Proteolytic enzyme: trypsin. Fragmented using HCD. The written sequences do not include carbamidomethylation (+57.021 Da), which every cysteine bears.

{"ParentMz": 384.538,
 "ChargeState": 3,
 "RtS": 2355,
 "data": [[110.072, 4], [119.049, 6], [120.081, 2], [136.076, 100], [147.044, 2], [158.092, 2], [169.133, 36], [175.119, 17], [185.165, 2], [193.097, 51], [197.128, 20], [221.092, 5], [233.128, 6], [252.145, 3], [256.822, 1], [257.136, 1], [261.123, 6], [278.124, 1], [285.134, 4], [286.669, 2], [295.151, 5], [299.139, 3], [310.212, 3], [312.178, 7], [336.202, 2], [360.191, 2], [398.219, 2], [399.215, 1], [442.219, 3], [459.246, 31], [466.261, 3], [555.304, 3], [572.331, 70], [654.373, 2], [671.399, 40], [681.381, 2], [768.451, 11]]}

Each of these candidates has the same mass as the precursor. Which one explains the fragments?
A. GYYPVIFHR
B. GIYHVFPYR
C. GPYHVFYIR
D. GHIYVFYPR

Pick A, GYYPVIFHR.

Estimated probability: 0.99
Peaks accounted for:
110.072 imm(H)
120.081 imm(F)
136.076 imm(Y)
158.092 y1-NH3+
169.133 int PV-CO
175.119 y1+
193.097 a2+
197.128 int PV
221.092 b2+
233.128 int YP-CO
256.822 y6+++
261.123 int YP
285.134 int FH
286.669 y4++
295.151 y2-NH3+
310.212 int PVI
312.178 y2+
336.202 y5++
360.191 int YPV
398.219 int IFH
442.219 y3-NH3+
459.246 y3+
466.261 y7++
555.304 y4-NH3+
572.331 y4+
654.373 y5-NH3+
671.399 y5+
768.451 y6+